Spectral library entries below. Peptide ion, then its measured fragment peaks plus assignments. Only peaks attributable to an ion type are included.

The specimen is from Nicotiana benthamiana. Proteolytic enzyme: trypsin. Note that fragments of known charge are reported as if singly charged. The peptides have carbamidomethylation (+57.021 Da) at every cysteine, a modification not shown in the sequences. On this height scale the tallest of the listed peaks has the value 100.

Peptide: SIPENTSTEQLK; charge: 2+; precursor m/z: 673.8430
129.102 1 y1-H2O
147.113 3 y1
173.128 18 a2
199.108 7 internal-PE-CO
201.123 4 b2
227.102 10 internal-PE
260.197 2 y2
341.145 3 internal-PEN
388.255 1 y3
442.192 1 internal-PENT
564.780 4 y10-H2O++
618.346 2 y5
705.377 6 y6
806.425 5 y7
903.445 1 y8-NH3
920.467 19 y8
1031.497 1 y9-H2O
1049.510 9 y9
1129.542 9 y10-NH3
1146.563 100 y10
Reliability: high

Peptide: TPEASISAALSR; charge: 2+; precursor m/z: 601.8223
102.055 13 Imm-E
171.113 32 a2
175.119 56 y1
199.108 28 b2
272.160 30 internal-ASI
298.139 9 internal-PEA
328.151 15 b3
385.172 20 internal-PEAS
428.262 100 y4-H2O
604.341 43 y6
717.425 20 y7
804.458 53 y8
875.495 56 y9
1004.536 40 y10
1101.591 49 y11
Reliability: high